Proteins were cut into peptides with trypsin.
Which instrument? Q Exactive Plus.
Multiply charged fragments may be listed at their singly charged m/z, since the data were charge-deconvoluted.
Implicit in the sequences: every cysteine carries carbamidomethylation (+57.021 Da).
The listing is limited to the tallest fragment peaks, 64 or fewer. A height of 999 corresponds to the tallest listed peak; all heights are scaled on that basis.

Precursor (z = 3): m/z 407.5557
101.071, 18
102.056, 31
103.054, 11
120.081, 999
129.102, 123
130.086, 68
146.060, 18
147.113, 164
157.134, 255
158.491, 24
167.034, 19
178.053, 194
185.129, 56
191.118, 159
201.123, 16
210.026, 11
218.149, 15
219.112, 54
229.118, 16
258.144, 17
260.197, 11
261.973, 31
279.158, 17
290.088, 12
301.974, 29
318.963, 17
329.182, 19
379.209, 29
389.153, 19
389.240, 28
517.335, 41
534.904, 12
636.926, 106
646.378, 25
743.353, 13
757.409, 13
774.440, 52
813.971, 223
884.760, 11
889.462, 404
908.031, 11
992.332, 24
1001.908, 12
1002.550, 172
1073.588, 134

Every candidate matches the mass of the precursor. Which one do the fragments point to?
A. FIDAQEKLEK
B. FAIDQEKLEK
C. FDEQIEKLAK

B

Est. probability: 99%
Annotation: imm(Q) = 101.07, imm(E) = 102.06, imm(F) = 120.08, y1-H2O = 129.10, y1-NH3 = 130.09, y1 = 147.11, AI-CO internal = 157.13, AI internal = 185.13, a2 = 191.12, ID-CO internal = 201.12, b2 = 219.11, ID internal = 229.12, y2-H2O = 258.14, y6-NH3^2 = 379.21, y3 = 389.24, y4 = 517.34, y5 = 646.38, y6-NH3 = 757.41, y6 = 774.44, y7 = 889.46, y8 = 1002.55, y9 = 1073.59